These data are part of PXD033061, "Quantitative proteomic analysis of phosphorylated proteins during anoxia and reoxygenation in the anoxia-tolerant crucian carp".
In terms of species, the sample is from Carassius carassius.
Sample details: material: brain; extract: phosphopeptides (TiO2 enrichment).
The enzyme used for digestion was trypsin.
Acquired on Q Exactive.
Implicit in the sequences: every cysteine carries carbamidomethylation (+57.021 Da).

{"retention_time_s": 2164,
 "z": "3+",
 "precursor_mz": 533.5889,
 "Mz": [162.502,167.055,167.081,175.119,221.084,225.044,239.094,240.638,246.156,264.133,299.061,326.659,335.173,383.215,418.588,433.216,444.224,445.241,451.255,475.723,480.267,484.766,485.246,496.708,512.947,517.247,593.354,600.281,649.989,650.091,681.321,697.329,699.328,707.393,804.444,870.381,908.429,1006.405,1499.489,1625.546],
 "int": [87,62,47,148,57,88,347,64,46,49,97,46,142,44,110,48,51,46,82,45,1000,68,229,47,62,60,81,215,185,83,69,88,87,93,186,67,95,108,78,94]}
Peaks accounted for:
175.119,y(1)
246.156,y(2)
383.215,y(3)
480.267,y(4)
240.638,y(4)++
593.354,y(5)
707.393,y(6)
804.444,y(7)
451.255,y(8)++
517.247,b(4)
1006.405,b(8)
600.281,b(5)-H3PO4
697.329,b(6)-H3PO4
908.429,b(8)-H3PO4
ID: KLCDT[+79.9663]PPNLPHAR
Confidence: 0.99
Molecular formula: C65H108N21O22PS
Calculated mass: 1597.7436 Da
Precursor error: +0.8 ppm
Explained intensity: 49%
Observed mass: 1597.745 Da